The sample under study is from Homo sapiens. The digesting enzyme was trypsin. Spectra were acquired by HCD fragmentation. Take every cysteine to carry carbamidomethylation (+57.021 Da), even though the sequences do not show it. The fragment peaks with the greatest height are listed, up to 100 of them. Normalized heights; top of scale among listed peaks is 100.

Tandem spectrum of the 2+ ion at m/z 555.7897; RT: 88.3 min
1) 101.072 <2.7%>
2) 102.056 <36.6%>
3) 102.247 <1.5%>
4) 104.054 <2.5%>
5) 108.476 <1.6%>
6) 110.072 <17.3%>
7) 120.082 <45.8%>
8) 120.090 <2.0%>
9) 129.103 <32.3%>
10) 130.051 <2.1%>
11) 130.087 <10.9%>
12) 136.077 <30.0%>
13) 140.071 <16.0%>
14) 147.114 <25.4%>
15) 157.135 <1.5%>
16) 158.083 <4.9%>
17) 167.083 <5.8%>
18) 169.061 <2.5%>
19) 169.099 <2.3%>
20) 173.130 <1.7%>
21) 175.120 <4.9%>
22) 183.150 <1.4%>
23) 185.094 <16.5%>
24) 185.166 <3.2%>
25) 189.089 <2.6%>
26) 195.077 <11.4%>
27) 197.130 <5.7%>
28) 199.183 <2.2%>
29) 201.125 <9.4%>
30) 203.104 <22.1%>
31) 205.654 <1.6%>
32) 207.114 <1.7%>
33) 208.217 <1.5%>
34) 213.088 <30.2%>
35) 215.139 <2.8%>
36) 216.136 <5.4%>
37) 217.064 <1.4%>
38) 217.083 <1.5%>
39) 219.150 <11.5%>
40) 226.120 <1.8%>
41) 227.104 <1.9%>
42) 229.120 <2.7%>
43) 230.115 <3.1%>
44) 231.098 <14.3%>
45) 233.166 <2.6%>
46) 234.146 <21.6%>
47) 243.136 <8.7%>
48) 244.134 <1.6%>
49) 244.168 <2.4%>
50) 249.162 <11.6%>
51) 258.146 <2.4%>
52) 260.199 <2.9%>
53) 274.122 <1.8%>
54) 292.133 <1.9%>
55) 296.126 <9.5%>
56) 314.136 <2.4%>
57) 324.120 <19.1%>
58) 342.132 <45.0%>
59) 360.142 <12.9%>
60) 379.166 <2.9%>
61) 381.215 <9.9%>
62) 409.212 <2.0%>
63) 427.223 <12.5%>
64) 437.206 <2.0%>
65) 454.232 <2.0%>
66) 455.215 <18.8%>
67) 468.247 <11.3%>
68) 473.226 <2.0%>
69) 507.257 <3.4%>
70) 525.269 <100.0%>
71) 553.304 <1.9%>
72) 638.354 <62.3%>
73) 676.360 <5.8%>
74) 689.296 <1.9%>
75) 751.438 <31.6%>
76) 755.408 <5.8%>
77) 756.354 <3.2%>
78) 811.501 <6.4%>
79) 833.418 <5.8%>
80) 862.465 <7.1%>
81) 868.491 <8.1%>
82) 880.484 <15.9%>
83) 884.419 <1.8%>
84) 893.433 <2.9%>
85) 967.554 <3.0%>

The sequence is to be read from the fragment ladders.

With a charge of 2+, the precursor at m/z 555.7897 amounts to 1109.565 Da as a neutral molecule.

y fragments, read from the C-terminus, starting with one water and one proton (19.018):
y1 147.114: +128.096 = K
y2 234.146: +87.032 = S
y3 381.215: +147.069 = F
y4 468.247: +87.032 = S
y5 525.269: +57.022 = G
y6 638.354: +113.085 = L/I
y7 751.438: +113.084 = L/I
y8 880.484: +129.046 = E
How far from the last y ion to MH+? 230.09 = possibly E + T (order not shown)

b ladder, read from the N-terminal end, beginning with a proton (1.007):
b2 231.098: +230.091 = possibly E + T, or M + V (order not shown)
b3 360.142: +129.044 = E
b4 473.226: +113.084 = L/I

Reading, N- to C-terminus: [gap 230.091]ELLGSFSK (unresolved stretches are given as masses). Mass does not tell L from I, so L stands for either.

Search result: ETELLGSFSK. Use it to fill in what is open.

The gap of 230.091 is ET, calculated 230.090.
Its calculated mass is 1109.560 Da, and the precursor gives 1109.565.

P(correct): 99%
Peak labels: {"147.114": "y1", "234.146": "y2", "381.215": "y3", "468.247": "y4", "525.269": "y5", "638.354": "y6", "751.438": "y7", "880.484": "y8", "231.098": "b2", "360.142": "b3", "473.226": "b4", "129.103": "y1-18", "130.087": "y1-17", "216.136": "y2-18", "507.257": "y5-18", "862.465": "y8-18", "213.088": "b2-18", "342.132": "b3-18", "455.215": "b4-18", "102.056": "a1", "203.104": "a2", "215.139": "internal EL-28", "243.136": "internal EL", "258.146": "internal LGS", "274.122": "internal GSF-18", "292.133": "internal GSF", "120.082": "imm F"}